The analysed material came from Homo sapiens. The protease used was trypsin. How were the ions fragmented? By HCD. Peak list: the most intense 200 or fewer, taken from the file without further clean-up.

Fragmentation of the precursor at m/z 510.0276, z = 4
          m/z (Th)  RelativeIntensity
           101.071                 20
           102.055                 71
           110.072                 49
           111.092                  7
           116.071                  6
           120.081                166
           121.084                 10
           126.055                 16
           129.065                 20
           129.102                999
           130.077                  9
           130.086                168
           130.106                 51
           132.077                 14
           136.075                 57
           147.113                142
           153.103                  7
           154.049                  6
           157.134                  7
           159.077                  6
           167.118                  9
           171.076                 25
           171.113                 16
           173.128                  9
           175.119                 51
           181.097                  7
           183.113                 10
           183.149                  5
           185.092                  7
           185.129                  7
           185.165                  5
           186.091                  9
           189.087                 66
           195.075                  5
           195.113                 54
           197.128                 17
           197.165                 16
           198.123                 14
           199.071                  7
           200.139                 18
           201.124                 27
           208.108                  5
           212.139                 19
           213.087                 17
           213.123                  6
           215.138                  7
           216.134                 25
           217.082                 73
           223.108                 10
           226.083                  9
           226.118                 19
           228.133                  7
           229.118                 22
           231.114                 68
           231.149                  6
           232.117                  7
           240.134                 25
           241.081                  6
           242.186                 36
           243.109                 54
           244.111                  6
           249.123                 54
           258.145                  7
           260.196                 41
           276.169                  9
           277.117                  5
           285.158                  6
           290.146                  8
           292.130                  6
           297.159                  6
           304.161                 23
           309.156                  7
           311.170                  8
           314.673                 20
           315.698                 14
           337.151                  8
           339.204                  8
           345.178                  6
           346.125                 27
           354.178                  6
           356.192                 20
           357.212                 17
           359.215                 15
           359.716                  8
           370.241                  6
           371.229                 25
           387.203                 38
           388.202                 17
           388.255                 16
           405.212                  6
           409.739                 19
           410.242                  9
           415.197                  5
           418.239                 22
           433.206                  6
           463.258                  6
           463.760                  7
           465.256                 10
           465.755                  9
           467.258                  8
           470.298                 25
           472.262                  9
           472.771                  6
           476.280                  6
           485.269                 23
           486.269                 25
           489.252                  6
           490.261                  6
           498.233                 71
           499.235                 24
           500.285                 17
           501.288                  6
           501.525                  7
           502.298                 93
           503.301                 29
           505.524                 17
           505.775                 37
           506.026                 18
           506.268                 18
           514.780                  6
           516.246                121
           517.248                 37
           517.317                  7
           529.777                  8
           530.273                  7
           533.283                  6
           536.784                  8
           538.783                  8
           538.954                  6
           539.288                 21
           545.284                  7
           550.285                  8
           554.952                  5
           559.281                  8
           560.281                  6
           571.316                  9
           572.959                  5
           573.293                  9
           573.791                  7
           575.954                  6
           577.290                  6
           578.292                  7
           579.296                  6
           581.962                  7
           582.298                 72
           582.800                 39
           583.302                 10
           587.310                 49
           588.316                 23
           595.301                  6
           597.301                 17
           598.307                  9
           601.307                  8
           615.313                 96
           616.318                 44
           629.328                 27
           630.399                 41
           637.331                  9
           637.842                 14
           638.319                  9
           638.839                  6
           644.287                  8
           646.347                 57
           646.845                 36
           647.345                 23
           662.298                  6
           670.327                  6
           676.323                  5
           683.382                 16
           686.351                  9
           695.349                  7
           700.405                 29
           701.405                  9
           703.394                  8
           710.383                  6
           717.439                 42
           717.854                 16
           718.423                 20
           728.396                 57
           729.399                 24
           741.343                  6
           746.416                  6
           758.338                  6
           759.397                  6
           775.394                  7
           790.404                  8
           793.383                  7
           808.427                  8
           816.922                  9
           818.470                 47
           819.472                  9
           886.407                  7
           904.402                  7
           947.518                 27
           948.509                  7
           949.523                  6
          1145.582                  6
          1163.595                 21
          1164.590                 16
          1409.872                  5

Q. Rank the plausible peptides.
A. EFKEVLKSEETSKNQIK
How sure: 99%

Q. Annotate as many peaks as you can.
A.
147.11	y_1+
260.20	y_2+
388.26	y_3+
502.30	y_4+
630.40	y_5+
315.70	y_5++
717.44	y_6+
359.22	y_6++
818.47	y_7+
409.74	y_7++
947.52	y_8+
538.78	y_9++
1163.60	y_10+
582.30	y_10++
646.35	y_11++
277.12	b_2+
405.21	b_3+
746.42	b_6+
129.10	y_1-H2O+
130.09	y_1-NH3+
242.19	y_2-H2O+
371.23	y_3-NH3+
485.27	y_4-NH3+
700.41	y_6-NH3+
465.26	y_8-H2O++
529.78	y_9-H2O++
1145.58	y_10-H2O+
573.29	y_10-H2O++
637.33	y_11-H2O++
637.84	y_11-NH3++
808.43	y_14-NH3++
387.20	b_3-H2O+
516.25	b_4-H2O+
615.31	b_5-H2O+
728.40	b_6-H2O+
472.26	b_8-H2O++
536.78	b_9-H2O++
601.31	b_10-H2O++
695.35	b_12-H2O++
759.40	b_13-H2O++
816.92	b_14-NH3++
102.06	a_1+
249.12	a_2+
505.52	prec-H2O++++
505.78	prec-NH3++++
171.08	int. TS-H2O
189.09	int. TS
198.12	int. KS-H2O
199.07	int. SE-H2O
201.12	int. EV-CO
216.13	int. KS
217.08	int. SE
229.12	int. EV
240.13	int. KE-H2O
243.11	int. NQ
258.15	int. KE
276.17	int. FK
339.20	int. KEV-H2O
345.18	int. KSE
346.13	int. SEE
356.19	int. NQI
357.21	int. KEV
470.30	int. KEVL
101.07	imm Q
120.08	imm F
121.08	imm F isotope
130.11	y_1-H2O+ isotope
244.11	int. NQ isotope
359.72	y_6++ isotope
410.24	y_7++ isotope
465.76	y_8-H2O++ isotope
503.30	y_4+ isotope
506.03	prec-NH3++++ isotope
517.25	b_4-H2O+ isotope
573.79	y_10-H2O++ isotope
582.80	y_10++ isotope
583.30	y_10++ 2nd isotope
616.32	b_5-H2O+ isotope
646.85	y_11++ isotope
647.35	y_11++ 2nd isotope
701.41	y_6-NH3+ isotope
729.40	b_6-H2O+ isotope
819.47	y_7+ isotope
1164.59	y_10+ isotope

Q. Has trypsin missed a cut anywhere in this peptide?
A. missed=3; after K3, K7 and K13.

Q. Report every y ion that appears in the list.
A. y1, y2, y3, y4, y5, y6, y7, y8, y9, y10 and y11.